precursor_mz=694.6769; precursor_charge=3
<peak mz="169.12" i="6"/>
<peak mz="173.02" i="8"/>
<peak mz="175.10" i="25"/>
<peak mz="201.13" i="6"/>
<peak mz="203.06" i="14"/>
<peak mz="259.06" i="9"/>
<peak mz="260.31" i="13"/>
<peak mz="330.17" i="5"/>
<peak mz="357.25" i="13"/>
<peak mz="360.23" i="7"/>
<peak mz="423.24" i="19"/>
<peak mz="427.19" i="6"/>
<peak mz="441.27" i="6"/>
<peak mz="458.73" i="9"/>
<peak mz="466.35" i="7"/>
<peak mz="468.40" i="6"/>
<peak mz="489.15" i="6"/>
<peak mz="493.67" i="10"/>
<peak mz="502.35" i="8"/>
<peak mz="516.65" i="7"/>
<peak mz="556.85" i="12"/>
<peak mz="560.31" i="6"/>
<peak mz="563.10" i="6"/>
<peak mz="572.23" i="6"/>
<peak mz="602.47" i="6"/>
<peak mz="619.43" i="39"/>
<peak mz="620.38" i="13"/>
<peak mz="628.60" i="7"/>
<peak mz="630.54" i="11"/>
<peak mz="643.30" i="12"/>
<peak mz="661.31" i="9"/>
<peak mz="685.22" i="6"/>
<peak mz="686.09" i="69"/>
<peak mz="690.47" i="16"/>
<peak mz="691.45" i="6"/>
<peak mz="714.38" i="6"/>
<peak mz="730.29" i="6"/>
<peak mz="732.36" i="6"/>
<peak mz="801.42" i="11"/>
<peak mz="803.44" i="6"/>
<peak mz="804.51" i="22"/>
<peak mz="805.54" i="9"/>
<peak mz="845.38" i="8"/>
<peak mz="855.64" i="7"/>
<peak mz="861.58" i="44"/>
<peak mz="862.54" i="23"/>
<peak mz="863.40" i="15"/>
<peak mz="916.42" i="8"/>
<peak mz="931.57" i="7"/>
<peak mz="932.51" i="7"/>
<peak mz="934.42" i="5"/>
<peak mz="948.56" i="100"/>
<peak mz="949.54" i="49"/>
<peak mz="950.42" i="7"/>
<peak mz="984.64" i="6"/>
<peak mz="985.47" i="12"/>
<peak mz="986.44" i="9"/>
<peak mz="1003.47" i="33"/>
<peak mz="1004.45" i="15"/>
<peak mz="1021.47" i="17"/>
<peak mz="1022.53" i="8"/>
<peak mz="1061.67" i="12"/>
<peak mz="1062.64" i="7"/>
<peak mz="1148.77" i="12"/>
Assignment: AMTGGATASDASISGNAPVYLK, 99%
Modified residues: none
Theoretical neutral mass: 2081.0099 Da
Precursor error: -0.5 ppm
Intensity explained: 62%
Residues the ladder does not order: A1-M2, T3-A6, T7-A8, S9-A11, S14-G15, P18-V19, L21-K22
Identified fragments:
260.31	y2
423.24	y3
619.43	y5
690.47	y6
804.51	y7
948.56	y9
1061.67	y10
1148.77	y11
203.06	b2
489.15	b6
661.31	b8
934.42	b11
1021.47	b12
732.36	b17^2+
572.23	b7-H2O
643.30	b8-H2O
730.29	b9-H2O
845.38	b10-H2O
916.42	b11-H2O
458.73	b11-H2O^2+
1003.47	b12-H2O
502.35	b12-H2O^2+
175.10	a2
861.58	y8 or y18^2+
620.38	y5 13C
691.45	y6 13C
805.54	y7 13C
949.54	y9 13C
1004.45	b12-H2O 13C
1022.53	b12 13C
1062.64	y10 13C

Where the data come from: The sample: organism: Ruminiclostridium cellulolyticum + Desulfovibrio vulgaris + Methanospirillum hungatei + Methanosaeta concilii; strain: H10 + Hildenborough + JF-1 + GP6; material: cells (quad-culture cell pellet); medium: modified VM medium with 10 g/L cellulose. The protein sample was treated with trypsin for digestion. Spectra from LTQ Orbitrap Elite, fragmentation method HCD. The fragment scans are low resolution (about ±0.5 m/z).